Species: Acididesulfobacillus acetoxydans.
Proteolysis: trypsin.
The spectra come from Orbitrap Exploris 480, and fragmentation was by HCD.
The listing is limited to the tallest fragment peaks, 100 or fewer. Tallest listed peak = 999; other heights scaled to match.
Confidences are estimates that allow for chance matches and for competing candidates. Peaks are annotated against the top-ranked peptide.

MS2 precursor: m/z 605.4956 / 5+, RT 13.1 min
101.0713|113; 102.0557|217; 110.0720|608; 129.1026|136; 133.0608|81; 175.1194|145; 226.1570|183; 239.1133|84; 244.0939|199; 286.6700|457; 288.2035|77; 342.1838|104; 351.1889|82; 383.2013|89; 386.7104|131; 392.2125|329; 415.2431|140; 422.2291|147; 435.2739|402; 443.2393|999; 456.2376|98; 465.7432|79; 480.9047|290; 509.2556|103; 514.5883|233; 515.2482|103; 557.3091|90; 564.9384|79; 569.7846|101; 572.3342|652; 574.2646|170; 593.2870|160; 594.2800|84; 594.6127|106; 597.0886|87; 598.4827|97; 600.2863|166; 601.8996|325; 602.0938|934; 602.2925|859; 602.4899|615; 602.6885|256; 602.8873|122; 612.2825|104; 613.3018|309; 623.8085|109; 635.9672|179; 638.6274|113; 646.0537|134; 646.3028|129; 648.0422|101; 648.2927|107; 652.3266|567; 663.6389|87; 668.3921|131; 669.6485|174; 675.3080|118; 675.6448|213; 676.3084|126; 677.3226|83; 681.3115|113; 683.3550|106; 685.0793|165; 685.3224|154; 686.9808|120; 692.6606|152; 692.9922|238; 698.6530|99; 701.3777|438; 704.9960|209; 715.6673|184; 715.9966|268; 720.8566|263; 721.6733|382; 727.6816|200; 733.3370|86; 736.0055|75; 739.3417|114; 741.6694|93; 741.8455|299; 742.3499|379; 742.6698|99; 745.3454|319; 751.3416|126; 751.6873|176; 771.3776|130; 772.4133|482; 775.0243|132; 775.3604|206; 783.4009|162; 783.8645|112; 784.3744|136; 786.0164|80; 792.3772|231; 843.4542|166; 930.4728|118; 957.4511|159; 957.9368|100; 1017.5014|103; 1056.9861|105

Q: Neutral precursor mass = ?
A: That works out to 3022.442 Da: (m/z − 1.00728) × 5.

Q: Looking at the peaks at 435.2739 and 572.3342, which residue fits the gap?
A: The gap is 137.0603, which matches histidine (H), residue mass 137.0589.

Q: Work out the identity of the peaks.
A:
* 175.1194 = y1
* 288.2035 = y2
* 435.2739 = y3
* 572.3342 = y4
* 286.6700 = y4(2+)
* 701.3777 = y5
* 351.1889 = y5(2+)
* 772.4133 = y6
* 386.7104 = y6(2+)
* 843.4542 = y7
* 422.2291 = y7(2+)
* 930.4728 = y8
* 465.7432 = y8(2+)
* 1017.5014 = y9
* 509.2556 = y9(2+)
* 623.8085 = y12(2+)
* 652.3266 = y13(2+)
* 720.8566 = y14(2+)
* 480.9047 = y14(3+)
* 771.3776 = y15(2+)
* 514.5883 = y15(3+)
* 600.2863 = y17(3+)
* 957.4511 = y18(2+)
* 638.6274 = y18(3+)
* 681.3115 = y19(3+)
* 1056.9861 = y20(2+)
* 704.9960 = y20(3+)
* 786.0164 = y22(3+)
* 443.2393 = b5
* 668.3921 = b7
* 783.4009 = b8
* 392.2125 = b8(2+)
* 456.2376 = b9(2+)
* 613.3018 = b12(2+)
* 677.3226 = b13(2+)
* 741.8455 = b14(2+)
* 792.3772 = b15(2+)
* 574.2646 = b16(3+)
* 593.2870 = b17(3+)
* 612.2825 = b18(3+)
* 635.9672 = b19(3+)
* 669.6485 = b20(3+)
* 698.6530 = b21(3+)
* 727.6816 = b22(3+)
* 751.3416 = b23(3+)
* 775.0243 = b24(3+)
* 683.3550 = y5-H2O
* 342.1838 = y5-H2O(2+)
* 383.2013 = b8-H2O(2+)
* 733.3370 = b14-NH3(2+)
* 783.8645 = b15-NH3(2+)
* 415.2431 = a5
* 601.8996 = prec-H2O(5+)
* 602.0938 = prec-NH3(5+)
* 226.1570 = PK internal
* 239.1133 = TH internal
* 244.0939 = DQ internal
* 101.0713 = imm(Q)
* 102.0557 = imm(E)
* 110.0720 = imm(H)
* 602.2925 = prec-NH3(5+) isotope
* 602.4899 = prec-NH3(5+) 2nd isotope
* 602.6885 = prec-NH3(5+) 3rd isotope
* 742.3499 = b14(2+) isotope
* 775.3604 = b24(3+) isotope

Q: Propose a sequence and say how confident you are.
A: RAGSAPKDQAQDQETHGGATSSAAEHFLR (confidence 99%)